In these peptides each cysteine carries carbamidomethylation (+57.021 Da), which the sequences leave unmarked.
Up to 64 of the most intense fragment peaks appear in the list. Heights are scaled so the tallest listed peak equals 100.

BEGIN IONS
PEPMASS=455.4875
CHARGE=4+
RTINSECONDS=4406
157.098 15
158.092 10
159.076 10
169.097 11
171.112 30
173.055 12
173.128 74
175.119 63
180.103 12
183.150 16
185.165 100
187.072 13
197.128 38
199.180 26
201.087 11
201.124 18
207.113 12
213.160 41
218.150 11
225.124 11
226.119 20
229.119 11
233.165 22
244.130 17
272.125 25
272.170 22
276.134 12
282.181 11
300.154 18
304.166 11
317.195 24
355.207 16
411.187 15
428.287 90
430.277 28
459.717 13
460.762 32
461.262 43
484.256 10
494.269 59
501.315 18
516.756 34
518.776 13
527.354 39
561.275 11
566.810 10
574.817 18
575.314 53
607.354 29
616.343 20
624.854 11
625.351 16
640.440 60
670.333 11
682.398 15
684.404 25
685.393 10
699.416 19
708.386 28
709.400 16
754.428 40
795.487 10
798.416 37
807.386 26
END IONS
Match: VAEFQLVPQHWEHAK
How sure: near certain
Bond coverage: 8 of 14 | From protein: Uncharacterized protein (Rmet_2669, Q1LJY4) | Neutral mass: 1817.921 Da | Stretches of unproven order: V1-A2, F4-V7, P8-Q9, A14-K15
What each peak is: y2+ = 218.150; y3+ = 355.207; y4+ = 484.256; y5+ = 670.333; y6+ = 807.386; y8++ = 516.756; b2+ = 171.112; b3+ = 300.154; b10++ = 575.314; y2-NH3+ = 201.124; y7-NH3++ = 459.717
Apparently also in the isolation window: DGVIVPALK/2 at m/z 456.28, with b2+ = 173.055; b3+ = 272.125; y4+ = 428.287; y5+ = 527.354; y6+ = 640.440

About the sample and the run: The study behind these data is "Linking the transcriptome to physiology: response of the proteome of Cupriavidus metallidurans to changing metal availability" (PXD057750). Organism(s): Cupriavidus metallidurans CH34. Sample conditions: medium: Tris-buffered mineral salt medium with sodium gluconate. The digesting enzyme was trypsin. The instrument was Orbitrap Exploris 480, and the fragmentation method was HCD.